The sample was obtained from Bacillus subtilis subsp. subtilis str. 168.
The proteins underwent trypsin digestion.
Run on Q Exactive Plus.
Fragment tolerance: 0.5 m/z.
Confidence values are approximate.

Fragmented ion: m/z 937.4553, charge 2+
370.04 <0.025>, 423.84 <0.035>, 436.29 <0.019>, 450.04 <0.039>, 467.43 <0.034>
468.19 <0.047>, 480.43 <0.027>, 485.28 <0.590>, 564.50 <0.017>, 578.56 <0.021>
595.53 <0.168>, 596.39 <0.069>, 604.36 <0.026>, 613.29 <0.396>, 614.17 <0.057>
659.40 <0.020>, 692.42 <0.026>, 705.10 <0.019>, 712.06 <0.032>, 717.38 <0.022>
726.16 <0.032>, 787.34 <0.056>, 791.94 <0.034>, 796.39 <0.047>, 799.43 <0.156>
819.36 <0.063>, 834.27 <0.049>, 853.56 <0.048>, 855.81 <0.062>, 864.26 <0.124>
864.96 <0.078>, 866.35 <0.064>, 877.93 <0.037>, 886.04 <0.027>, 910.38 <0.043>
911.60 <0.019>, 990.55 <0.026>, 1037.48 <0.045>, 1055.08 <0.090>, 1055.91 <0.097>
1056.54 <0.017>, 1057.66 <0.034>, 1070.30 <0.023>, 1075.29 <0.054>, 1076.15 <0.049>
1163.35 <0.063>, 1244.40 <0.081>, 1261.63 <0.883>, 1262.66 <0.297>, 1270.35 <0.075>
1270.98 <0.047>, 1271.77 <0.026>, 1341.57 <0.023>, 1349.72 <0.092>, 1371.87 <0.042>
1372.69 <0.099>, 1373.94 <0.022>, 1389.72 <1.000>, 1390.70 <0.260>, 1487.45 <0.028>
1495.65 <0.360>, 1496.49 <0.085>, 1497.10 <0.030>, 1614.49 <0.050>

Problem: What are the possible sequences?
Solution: SYQPQSQQQSVQPQLQ - 0.99

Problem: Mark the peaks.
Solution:
mz,ion
468.19,y4-NH3
485.28,y4
595.53,y5-H2O
604.36,b5
613.29,y5
614.17,y5 iso1
799.43,y7
819.36,b7
910.38,y8-NH3
1037.48,y9-H2O
1057.66,b9-H2O
1075.29,b9
1244.40,b11-NH3
1261.63,b11
1262.66,b11 iso1
1372.69,b12-NH3
1389.72,b12
1390.70,b12 iso1
1495.65,y13
1496.49,y13 iso1

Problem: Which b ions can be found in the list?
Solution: b5, b7, b9, b11 and b12.

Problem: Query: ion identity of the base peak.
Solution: The ion b12 accounts for m/z 1389.72: the first 12 residues (SYQPQSQQQSVQ), charge 1+.

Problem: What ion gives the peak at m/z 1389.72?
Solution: What appears at m/z 1389.72 is b12, namely the first 12 residues (SYQPQSQQQSVQ), charge 1+.

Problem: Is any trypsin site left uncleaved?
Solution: There are none.